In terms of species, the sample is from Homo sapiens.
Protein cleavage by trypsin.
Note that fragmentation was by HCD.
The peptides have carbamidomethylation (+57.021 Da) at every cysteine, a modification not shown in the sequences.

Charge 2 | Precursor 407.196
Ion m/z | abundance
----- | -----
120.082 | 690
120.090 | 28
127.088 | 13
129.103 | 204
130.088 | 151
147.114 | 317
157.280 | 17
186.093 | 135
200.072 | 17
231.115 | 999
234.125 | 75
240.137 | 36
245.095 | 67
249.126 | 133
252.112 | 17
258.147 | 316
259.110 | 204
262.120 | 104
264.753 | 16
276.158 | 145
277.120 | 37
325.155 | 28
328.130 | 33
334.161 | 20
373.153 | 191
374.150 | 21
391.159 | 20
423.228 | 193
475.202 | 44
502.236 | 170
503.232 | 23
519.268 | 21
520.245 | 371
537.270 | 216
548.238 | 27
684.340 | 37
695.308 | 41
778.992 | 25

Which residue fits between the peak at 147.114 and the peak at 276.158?
The gap equals 129.044 and corresponds to glutamate (E), which has a residue mass of 129.043.

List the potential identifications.
EFNFEK
Reliability: firm, 99%

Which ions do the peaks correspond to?
120.082 immonium F
129.103 y1-H2O
130.088 y1-NH3
147.114 y1
234.125 int. FN-CO
249.126 a2
258.147 y2-H2O
259.110 b2-H2O
262.120 int. FN
276.158 y2
277.120 b2
334.161 y5-NH3++
373.153 b3-H2O
423.228 y3
520.245 y4-NH3
537.270 y4
684.340 y5

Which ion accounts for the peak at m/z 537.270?
You are looking at y4 at m/z 537.270, which corresponds to the last 4 residues (NFEK), charge 1+.

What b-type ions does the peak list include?
b2.

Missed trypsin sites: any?
Count: 0.